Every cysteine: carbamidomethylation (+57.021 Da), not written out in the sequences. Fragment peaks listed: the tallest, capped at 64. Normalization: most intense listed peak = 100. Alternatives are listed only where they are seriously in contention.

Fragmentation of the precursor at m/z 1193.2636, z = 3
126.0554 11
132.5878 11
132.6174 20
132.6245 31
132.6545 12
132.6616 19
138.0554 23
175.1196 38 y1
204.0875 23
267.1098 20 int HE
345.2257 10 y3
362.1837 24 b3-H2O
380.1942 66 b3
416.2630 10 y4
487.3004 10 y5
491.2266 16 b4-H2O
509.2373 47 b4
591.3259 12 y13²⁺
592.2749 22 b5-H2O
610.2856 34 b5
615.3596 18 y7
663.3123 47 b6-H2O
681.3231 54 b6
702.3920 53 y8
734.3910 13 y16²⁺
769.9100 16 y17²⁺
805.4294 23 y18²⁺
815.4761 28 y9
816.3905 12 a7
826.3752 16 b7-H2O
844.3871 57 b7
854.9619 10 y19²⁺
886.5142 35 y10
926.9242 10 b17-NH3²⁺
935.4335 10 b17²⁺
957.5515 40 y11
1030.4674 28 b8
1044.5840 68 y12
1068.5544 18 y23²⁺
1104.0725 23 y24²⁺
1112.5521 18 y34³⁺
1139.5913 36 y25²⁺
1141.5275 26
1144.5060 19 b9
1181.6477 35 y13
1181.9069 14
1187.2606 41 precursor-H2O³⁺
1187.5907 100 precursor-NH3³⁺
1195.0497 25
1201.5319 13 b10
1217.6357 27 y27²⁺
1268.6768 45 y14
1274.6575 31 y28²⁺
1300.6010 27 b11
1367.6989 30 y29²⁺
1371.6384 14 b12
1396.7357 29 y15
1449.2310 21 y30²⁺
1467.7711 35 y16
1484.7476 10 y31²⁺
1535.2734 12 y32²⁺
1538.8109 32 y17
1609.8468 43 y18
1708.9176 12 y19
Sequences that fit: {"EIHETAYWNGVAANQNAVAAAQSHSAAISGAAAAVR": "99%"}
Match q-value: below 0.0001
Precursor neutral mass: 3576.769 Da
Order not fixed by the main ion series: E1-I2, N14-A17, G30-A31, A34-V35

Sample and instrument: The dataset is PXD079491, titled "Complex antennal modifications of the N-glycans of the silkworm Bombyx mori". Species of origin: Bombyx mori. Conditions of this sample: extract: HILIC glycopeptide enrichment, trypsin in-solution digest. Proteolysis was carried out with trypsin. MS instrument: Q Exactive HF | fragmentation: HCD.